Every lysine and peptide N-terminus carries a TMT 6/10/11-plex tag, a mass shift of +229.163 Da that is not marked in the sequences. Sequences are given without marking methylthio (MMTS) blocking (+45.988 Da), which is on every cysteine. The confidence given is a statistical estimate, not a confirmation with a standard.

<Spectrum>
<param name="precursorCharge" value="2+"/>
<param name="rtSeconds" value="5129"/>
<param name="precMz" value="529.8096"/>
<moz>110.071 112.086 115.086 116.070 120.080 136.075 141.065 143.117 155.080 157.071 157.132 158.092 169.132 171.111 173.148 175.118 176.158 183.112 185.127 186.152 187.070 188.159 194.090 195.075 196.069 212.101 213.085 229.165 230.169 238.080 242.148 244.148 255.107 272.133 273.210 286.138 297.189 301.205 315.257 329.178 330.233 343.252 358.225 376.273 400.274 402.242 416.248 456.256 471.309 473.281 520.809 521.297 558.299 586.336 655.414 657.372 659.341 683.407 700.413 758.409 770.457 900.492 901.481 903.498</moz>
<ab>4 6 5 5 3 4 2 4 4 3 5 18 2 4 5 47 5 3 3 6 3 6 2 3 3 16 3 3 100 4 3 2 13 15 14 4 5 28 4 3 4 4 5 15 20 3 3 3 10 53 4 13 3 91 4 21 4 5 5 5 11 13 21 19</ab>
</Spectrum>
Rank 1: AVADALNR - 99%
PTMs: only the fixed ones | Theoretical neutral mass: 1057.6083 Da | Neutral mass: 1057.605 Da | Order not shown by the fragments: none
Annotation: {"112.086": "imm R-NH3", "143.117": "VA-CO internal", "157.132": "AL-CO internal", "158.092": "y1-NH3+", "171.111": "VA internal", "175.118": "y1+", "185.127": "AL internal", "187.070": "AD internal", "230.169": "cleaved tag", "272.133": "y2-NH3+", "273.210": "a1+", "286.138": "VAD internal", "301.205": "b1+", "400.274": "b2+", "402.242": "y3+", "456.256": "y4-NH3+", "471.309": "b3+", "473.281": "y4+", "520.809": "parent-H2O++", "521.297": "parent-NH3++", "586.336": "b4+", "657.372": "b5+", "659.341": "y6+", "758.409": "y7+", "770.457": "b6+"}

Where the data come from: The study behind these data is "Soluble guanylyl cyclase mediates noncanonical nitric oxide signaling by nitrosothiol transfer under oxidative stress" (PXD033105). Species listed for the study: Mus musculus and Rattus norvegicus. The peptides result from digestion with trypsin. Spectra from Q Exactive HF.